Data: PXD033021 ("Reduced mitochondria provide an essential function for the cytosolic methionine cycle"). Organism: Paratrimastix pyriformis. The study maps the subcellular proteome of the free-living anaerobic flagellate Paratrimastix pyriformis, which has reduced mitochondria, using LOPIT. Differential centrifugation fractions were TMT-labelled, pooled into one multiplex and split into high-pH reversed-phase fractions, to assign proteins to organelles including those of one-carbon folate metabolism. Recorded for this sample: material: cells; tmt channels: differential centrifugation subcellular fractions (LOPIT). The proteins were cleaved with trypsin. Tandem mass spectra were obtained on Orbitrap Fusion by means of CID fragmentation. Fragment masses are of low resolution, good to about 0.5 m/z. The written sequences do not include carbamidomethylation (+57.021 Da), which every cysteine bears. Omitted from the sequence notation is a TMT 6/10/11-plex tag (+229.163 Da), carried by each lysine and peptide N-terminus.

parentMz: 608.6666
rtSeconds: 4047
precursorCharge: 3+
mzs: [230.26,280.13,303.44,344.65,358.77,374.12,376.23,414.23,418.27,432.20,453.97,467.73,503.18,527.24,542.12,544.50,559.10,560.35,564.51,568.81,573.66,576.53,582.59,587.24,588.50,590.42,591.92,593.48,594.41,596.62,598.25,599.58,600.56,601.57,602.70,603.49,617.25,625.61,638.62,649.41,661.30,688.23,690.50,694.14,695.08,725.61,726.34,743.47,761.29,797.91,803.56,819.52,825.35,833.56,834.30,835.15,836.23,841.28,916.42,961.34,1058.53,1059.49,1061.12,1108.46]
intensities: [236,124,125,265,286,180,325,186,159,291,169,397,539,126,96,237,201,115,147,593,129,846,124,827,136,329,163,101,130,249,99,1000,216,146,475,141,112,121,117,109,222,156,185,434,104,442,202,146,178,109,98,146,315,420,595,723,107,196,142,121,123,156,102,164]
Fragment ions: 374.12 -> y3 +AQR, 503.18 -> y4 +E, 617.25 -> y5 +N, 688.23 -> y6 +A, 344.65 -> y6++, 819.52 -> y7 +M, 961.34 -> y9 +AA, 1108.46 -> y10 +F, 587.24 -> b1 +K, 358.77 -> b2++ +E, 432.20 -> b3++ +F, 467.73 -> b4++ +A, 568.81 -> b6++ +AM, 661.30 -> b8++ +AN, 725.61 -> b9++ +E, 761.29 -> b10++ +A, 825.35 -> b11++ +Q, 602.70 -> precursor-H2O+++
Likeliest peptide: KEFAAMANEAQR (confidence 0.99)
Mods: only the fixed ones
Molecular formula: C73[13C]8H132N20[15N]2O23S
Share of listed intensity explained: 36%
Bonds covered: 11 of 11
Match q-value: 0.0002
Protein match: Alpha-actinin A (PAPYR_10900, A0ABQ8U4V7)